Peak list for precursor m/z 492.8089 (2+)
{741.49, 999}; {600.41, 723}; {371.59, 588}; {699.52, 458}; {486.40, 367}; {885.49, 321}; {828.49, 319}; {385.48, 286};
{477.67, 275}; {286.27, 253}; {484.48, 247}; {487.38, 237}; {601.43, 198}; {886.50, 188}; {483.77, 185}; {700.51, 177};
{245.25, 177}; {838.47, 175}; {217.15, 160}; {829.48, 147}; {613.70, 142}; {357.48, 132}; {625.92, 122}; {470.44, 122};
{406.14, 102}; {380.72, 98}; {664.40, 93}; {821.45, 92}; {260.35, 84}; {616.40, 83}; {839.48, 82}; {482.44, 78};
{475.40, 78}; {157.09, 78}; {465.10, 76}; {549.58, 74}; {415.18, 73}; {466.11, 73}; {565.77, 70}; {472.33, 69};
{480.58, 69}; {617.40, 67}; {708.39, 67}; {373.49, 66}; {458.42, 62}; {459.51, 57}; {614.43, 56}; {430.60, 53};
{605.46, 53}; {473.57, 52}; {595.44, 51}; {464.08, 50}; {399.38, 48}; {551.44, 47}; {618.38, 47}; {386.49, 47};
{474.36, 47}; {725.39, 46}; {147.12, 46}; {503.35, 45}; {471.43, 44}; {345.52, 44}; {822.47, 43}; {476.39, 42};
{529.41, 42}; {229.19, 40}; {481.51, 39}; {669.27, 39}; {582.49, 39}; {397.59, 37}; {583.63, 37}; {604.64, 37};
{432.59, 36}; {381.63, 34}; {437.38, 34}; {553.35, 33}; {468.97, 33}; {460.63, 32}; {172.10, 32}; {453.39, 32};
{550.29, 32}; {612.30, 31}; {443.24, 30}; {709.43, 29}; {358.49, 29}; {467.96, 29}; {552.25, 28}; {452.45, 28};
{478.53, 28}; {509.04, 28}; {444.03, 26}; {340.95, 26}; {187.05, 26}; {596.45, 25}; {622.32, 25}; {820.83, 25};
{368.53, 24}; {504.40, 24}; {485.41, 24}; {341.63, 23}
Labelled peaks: 147.12: y(1) +K | 260.35: y(2) +L | 600.41: y(5) +LNL | 699.52: y(6) +V | 828.49: y(7) +E | 885.49: y(8) +G | 157.09: b(2) +VG | 286.27: b(3) +E | 385.48: b(4) +V | 612.30: b(6) +LN | 725.39: b(7) +L | 838.47: b(8) +L | 708.39: b(7)-NH3 | 821.45: b(8)-NH3 | 483.77: prec-H2O++ | 386.49: b(4) M+1 | 601.43: y(5) M+1 | 700.51: y(6) M+1 | 709.43: b(7)-NH3 M+1 | 822.47: b(8)-NH3 M+1 | 829.48: y(7) M+1 | 839.48: b(8) M+1 | 886.50: y(8) M+1
Assignment: VGEVLNLLK (prob. 99%)
Modifications: none; Molecular formula: C45H81N11O13; Calculated monoisotopic mass: 983.6015 Da; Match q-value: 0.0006; Species: Bemisia tabaci; Neutral mass: 983.603 Da; Order taken from the database: L5-N6

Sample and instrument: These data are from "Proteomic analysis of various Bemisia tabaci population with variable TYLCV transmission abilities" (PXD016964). The biological source of the sample is Bemisia tabaci. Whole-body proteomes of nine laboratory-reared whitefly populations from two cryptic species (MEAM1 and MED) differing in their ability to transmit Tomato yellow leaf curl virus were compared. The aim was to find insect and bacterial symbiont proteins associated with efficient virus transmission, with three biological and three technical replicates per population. Sample details: material: whole adult insects; medium: cotton seedlings. enzyme=trypsin. Acquisition instrument: LTQ Orbitrap Velos. Expect fragment mass errors of up to 0.5 m/z.